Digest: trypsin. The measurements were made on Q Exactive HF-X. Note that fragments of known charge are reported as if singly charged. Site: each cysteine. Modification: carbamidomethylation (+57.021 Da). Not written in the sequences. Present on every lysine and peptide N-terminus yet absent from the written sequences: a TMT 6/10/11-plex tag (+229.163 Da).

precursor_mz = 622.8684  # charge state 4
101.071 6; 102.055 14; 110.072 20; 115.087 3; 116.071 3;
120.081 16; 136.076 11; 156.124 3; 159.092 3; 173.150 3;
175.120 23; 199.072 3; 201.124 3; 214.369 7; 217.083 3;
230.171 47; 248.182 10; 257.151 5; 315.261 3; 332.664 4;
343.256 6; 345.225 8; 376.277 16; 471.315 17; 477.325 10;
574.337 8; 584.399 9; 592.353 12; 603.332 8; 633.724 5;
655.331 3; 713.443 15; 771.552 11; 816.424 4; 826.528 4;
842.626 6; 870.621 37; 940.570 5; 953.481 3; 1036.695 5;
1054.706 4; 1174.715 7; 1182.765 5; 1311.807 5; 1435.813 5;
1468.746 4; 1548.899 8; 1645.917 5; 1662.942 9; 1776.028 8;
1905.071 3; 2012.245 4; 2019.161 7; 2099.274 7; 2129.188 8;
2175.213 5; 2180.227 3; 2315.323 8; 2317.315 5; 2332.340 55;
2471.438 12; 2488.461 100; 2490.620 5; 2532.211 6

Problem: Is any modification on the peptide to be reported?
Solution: No modifications to list.

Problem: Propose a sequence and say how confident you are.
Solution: LQLELNLCQKEKER, almost certain, 99%

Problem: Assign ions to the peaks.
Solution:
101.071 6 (imm. Q); 102.055 14 (imm. E); 110.072 20 (unassigned); 115.087 3 (unassigned); 116.071 3 (unassigned);
120.081 16 (unassigned); 136.076 11 (unassigned); 156.124 3 (unassigned); 159.092 3 (unassigned); 173.150 3 (unassigned);
175.120 23 (y1); 199.072 3 (unassigned); 201.124 3 (unassigned); 214.369 7 (unassigned); 217.083 3 (unassigned);
230.171 47 (intact tag); 248.182 10 (unassigned); 257.151 5 (unassigned); 315.261 3 (a1); 332.664 4 (unassigned);
343.256 6 (b1); 345.225 8 (unassigned); 376.277 16 (unassigned); 471.315 17 (b2); 477.325 10 (unassigned);
574.337 8 (unassigned); 584.399 9 (b3); 592.353 12 (unassigned); 603.332 8 (unassigned); 633.724 5 (unassigned);
655.331 3 (unassigned); 713.443 15 (b4); 771.552 11 (unassigned); 816.424 4 (unassigned); 826.528 4 (b5);
842.626 6 (unassigned); 870.621 37 (unassigned); 940.570 5 (b6); 953.481 3 (unassigned); 1036.695 5 (unassigned);
1054.706 4 (unassigned); 1174.715 7 (unassigned); 1182.765 5 (unassigned); 1311.807 5 (unassigned); 1435.813 5 (y7);
1468.746 4 (unassigned); 1548.899 8 (y8); 1645.917 5 (y9-NH3); 1662.942 9 (y9); 1776.028 8 (y10);
1905.071 3 (y11); 2012.245 4 (unassigned); 2019.161 7 (unassigned); 2099.274 7 (unassigned); 2129.188 8 (y13-NH3);
2175.213 5 (unassigned); 2180.227 3 (unassigned); 2315.323 8 (unassigned); 2317.315 5 (unassigned); 2332.340 55 (unassigned);
2471.438 12 (unassigned); 2488.461 100 (parent); 2490.620 5 (unassigned); 2532.211 6 (unassigned)

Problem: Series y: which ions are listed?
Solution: y1, y7, y8, y9, y10 and y11.

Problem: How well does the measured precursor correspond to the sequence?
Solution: That is an error of -0.3 ppm, since the calculated m/z is 622.8686.

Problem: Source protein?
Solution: Centrosomal protein of 135 kDa (CEP135, Q66GS9), residues 368 to 381.

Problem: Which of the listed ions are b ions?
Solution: b1, b2, b3, b4, b5 and b6.